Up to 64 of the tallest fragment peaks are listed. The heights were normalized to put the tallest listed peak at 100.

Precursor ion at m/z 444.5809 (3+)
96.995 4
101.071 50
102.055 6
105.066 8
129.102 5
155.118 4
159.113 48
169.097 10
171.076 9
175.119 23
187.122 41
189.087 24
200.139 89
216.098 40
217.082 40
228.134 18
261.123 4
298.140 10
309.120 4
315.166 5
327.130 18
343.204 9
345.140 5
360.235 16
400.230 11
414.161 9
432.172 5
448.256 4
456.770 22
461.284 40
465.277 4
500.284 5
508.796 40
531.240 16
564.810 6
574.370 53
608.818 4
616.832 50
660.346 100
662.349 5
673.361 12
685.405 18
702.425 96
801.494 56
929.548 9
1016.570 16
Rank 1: VSESQVQLTK(+57.02)R (high)
Elemental formula: C55H98N18O20; Mass error: +0.3 ppm; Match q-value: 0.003; Observed mass: 1330.721 Da
Peaks accounted for:
96.995 4 unknown
101.071 50 imm. Q
102.055 6 imm. E
105.066 8 unknown
129.102 5 unknown
155.118 4 unknown
159.113 48 a2
169.097 10 b2-H2O
171.076 9 unknown
175.119 23 y1
187.122 41 unknown
189.087 24 internal SE-CO
200.139 89 internal QV-CO
216.098 40 internal SQ
217.082 40 internal SE
228.134 18 internal QV
261.123 4 unknown
298.140 10 b3-H2O
309.120 4 unknown
315.166 5 internal SQV
327.130 18 internal ESQ-H2O
343.204 9 unknown
345.140 5 internal ESQ
360.235 16 y2
400.230 11 unknown
414.161 9 unknown
432.172 5 internal SESQ
448.256 4 unknown
456.770 22 y7-NH3^2
461.284 40 y3
465.277 4 y7^2
500.284 5 y8-NH3^2
508.796 40 y8^2
531.240 16 b5
564.810 6 unknown
574.370 53 y4
608.818 4 unknown
616.832 50 y10^2
660.346 100 unknown
662.349 5 unknown
673.361 12 unknown
685.405 18 y5-NH3
702.425 96 y5
801.494 56 y6
929.548 9 y7
1016.570 16 unknown

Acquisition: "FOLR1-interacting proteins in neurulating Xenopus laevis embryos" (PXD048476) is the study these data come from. Organism(s): Xenopus laevis. The peptides come from proteins digested with trypsin. Spectrometer: Q Exactive.